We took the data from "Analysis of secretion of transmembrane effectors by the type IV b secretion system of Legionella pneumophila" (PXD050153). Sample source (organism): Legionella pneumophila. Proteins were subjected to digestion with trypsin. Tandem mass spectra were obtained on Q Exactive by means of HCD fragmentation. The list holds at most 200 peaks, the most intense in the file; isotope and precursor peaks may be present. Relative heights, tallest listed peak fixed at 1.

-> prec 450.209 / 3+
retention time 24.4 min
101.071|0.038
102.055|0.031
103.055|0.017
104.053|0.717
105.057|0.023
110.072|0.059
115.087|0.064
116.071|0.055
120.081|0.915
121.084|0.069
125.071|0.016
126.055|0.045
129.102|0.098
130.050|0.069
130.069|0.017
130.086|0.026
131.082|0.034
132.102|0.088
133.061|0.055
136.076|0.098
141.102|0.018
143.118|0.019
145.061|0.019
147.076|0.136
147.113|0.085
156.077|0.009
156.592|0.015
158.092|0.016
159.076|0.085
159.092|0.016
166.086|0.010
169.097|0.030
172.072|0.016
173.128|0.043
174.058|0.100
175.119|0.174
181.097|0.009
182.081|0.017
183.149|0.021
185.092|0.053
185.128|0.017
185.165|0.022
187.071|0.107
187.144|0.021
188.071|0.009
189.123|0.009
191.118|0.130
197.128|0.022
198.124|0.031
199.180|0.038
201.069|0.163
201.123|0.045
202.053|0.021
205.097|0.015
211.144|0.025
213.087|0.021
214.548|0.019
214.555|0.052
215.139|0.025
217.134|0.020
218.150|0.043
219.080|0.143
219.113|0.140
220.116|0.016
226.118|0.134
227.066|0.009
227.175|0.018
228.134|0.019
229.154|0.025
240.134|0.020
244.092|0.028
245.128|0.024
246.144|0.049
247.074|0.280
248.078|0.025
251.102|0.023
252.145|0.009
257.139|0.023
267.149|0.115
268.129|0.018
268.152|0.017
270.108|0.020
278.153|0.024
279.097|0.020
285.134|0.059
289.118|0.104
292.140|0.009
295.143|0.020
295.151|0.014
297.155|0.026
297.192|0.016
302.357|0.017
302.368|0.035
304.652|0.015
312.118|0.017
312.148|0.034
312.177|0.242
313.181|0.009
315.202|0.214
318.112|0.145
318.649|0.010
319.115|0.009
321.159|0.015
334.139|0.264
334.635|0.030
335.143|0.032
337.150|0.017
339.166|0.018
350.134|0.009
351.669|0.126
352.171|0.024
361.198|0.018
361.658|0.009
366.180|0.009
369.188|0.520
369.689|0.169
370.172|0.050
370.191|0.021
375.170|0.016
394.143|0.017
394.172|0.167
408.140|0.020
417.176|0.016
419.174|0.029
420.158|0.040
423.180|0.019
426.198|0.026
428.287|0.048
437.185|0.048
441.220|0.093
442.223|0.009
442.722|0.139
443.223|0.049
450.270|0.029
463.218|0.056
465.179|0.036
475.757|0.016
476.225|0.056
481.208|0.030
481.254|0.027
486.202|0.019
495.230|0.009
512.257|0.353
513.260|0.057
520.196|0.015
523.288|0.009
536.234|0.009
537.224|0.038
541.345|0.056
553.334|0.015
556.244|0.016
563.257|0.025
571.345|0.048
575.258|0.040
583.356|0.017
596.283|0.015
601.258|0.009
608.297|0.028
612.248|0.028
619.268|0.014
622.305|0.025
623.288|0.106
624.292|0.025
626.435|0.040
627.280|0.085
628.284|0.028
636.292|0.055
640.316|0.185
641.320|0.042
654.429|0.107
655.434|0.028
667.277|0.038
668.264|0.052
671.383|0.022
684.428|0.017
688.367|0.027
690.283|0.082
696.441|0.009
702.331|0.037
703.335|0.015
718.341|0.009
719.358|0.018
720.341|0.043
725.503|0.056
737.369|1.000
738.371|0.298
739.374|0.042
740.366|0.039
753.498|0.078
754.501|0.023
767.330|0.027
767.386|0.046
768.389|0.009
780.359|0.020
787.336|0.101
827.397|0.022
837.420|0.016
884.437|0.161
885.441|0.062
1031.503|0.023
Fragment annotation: 737.369: y6, 120.081: imm(F), 104.053: imm(M), 369.188: y6++, 512.257: y4, 738.371: y6 isotope, 247.074: b2, 334.139: int DAF, 312.177: y2, 640.316: y5, 175.119: y1, 369.689: y6++ isotope, 884.437: y7, 318.112: b3, 219.080: a2, 219.113: int AF, 442.722: y7++, 226.118: int PQ, 191.118: int AF-CO, 267.149: int FF-CO, 187.071: int DA, 623.288: y5-NH3, 441.220: y3, 159.076: int DA-CO, 121.084: imm(F) isotope, 885.441: y7 isotope, 110.072: imm(H), 513.260: y4 isotope, 443.223: y7++ isotope, 437.185: a4, 720.341: y6-NH3, 641.320: y5 isotope, 739.374: y6 2nd isotope, 101.071: imm(Q), 465.179: b4, 312.148: y5-NH3++, 335.143: int DAF isotope, 198.124: int PQ-CO, 102.055: imm(E), 481.208: int DAFF, 612.248: b5, 426.198: int PQAE, 297.155: int PQA, 624.292: y5-NH3 isotope, 563.257: int PQAEH, 248.078: b2 isotope, 622.305: y5-H2O, 245.128: int FP, 105.057: imm(M) isotope, 1031.503: y8, 370.191: y6++ 2nd isotope, 217.134: int FP-CO, 295.143: int FF, 719.358: y6-H2O, 268.152: int FF-CO isotope, 158.092: y1-NH3, 220.116: int AF isotope, 156.592: y2++, 295.151: y2-NH3, 495.230: y4-NH3, 366.180: int AFF, 313.181: y2 isotope, 442.223: y3 isotope, 319.115: b3 isotope
Rank 1: MDAFFPQAEHR 0.99
PTMs: none
Chemical formula: C60H85N17O17S
Bond coverage: 9 of 10
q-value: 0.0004
Neutral mass: 1347.605 Da